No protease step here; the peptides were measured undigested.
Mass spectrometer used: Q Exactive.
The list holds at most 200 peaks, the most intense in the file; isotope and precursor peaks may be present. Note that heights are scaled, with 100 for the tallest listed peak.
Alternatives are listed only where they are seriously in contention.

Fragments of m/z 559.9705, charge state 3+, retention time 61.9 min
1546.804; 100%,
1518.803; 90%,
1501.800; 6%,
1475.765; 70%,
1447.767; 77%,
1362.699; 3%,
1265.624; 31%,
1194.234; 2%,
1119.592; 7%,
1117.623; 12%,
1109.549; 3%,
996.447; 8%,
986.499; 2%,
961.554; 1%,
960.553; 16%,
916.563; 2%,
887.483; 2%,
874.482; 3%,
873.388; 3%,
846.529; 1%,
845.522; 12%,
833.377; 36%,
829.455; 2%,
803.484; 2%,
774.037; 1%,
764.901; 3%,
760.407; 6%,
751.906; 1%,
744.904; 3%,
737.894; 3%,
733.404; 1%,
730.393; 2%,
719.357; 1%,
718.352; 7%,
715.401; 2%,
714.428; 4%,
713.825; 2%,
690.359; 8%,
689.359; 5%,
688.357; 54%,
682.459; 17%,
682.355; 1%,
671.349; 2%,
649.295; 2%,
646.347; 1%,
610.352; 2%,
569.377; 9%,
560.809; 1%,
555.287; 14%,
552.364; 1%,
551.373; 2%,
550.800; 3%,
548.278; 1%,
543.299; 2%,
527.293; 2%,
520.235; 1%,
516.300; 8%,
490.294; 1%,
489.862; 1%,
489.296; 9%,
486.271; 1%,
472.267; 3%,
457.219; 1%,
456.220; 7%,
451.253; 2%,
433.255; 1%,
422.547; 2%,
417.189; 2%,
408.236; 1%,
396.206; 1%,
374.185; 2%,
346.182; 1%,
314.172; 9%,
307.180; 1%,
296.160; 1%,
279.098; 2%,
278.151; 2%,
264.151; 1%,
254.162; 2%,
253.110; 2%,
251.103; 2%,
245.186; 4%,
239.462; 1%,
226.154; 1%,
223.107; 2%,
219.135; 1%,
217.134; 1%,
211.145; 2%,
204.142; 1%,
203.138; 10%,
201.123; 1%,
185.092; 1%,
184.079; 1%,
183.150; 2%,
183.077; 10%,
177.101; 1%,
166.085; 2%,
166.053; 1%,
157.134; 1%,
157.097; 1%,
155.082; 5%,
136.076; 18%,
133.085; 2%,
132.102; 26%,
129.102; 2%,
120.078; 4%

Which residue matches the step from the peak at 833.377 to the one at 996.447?
Gap of 163.070 observed, consistent with residue mass 163.063 for tyrosine (Y).

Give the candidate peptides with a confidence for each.
SPRDVYDYLRPIAL
Probability: 0.99
Other candidates: none close

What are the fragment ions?
132.102 is y1, 203.138 is y2, 569.377 is y5, 682.459 is y6, 845.522 is y7, 960.553 is y8, 185.092 is b2, 456.220 is b4, 555.287 is b5, 278.151 is b5 2+, 718.352 is b6, 833.377 is b7, 417.189 is b7 2+, 996.447 is b8, 1265.624 is b10, 1362.699 is b11, 1475.765 is b12, 1546.804 is b13, 472.267 is y8-NH3 2+, 764.901 is b13-H2O 2+, 157.097 is a2, 527.293 is a5, 690.359 is a6, 1447.767 is a12, 1518.803 is a13, 183.150 is internal-PI-CO, 211.145 is internal-PI, 251.103 is internal-YD-CO, 254.162 is internal-PR, 279.098 is internal-YD, 433.255 is internal-YLR, 136.076 is immonium Y, 204.142 is y2 13C, 457.219 is b4 13C, 719.357 is b6 13C, 846.529 is y7 13C, 961.554 is y8 13C

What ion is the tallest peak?
The peak at m/z 1546.804 is assigned to b13, which represents the first 13 residues (SPRDVYDYLRPIA), charge 1+.

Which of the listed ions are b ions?
b2, b4, b5, b6, b7, b8, b10, b11, b12 and b13.

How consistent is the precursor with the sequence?
The calculated value is m/z 559.9701, and the resulting error is +0.6 ppm.

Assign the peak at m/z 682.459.
m/z 682.459 corresponds to y6, i.e. the last 6 residues (LRPIAL), charge 1+.